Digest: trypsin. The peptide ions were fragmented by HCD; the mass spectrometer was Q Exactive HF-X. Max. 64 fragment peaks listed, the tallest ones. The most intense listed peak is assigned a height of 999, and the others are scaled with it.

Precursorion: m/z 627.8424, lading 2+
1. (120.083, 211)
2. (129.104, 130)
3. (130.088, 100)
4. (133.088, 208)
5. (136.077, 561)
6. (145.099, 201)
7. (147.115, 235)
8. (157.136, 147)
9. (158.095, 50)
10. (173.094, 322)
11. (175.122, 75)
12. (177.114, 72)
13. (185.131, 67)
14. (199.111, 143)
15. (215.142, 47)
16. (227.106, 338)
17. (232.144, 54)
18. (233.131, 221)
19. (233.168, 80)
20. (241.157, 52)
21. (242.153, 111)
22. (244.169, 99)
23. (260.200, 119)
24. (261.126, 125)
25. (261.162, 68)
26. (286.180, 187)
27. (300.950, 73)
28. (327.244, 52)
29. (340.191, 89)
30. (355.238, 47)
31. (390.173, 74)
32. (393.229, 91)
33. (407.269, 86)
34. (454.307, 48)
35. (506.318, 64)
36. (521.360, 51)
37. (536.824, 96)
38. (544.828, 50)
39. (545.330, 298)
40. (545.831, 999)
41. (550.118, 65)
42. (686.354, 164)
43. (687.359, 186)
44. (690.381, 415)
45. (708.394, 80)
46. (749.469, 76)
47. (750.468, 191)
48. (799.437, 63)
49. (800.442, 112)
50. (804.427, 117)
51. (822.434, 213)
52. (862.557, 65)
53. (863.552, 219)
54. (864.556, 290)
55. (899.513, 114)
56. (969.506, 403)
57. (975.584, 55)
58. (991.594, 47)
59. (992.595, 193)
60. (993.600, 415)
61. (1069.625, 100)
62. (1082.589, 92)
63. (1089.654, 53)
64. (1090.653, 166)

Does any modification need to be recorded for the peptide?
Yes. Modification list: oxidation on W6.

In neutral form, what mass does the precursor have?
1253.670 Da, i.e. (m/z − 1.00728) × 2.

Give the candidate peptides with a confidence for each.
1. TAIFNW[+15.9949]LFAR - 0.90

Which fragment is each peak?
m/z 120.083: Imm-F
m/z 145.099: a2
m/z 158.095: y1-NH3
m/z 173.094: b2
m/z 175.122: y1
m/z 286.180: b3
m/z 393.229: y3
m/z 506.318: y4
m/z 708.394: y5
m/z 822.434: y6
m/z 969.506: y7
m/z 1082.589: y8

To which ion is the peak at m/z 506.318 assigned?
For m/z 506.318, the assignment is y4: the last 4 residues (LFAR), charge 1+.

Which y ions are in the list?
y1, y3, y4, y5, y6, y7 and y8.

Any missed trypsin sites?
Zero.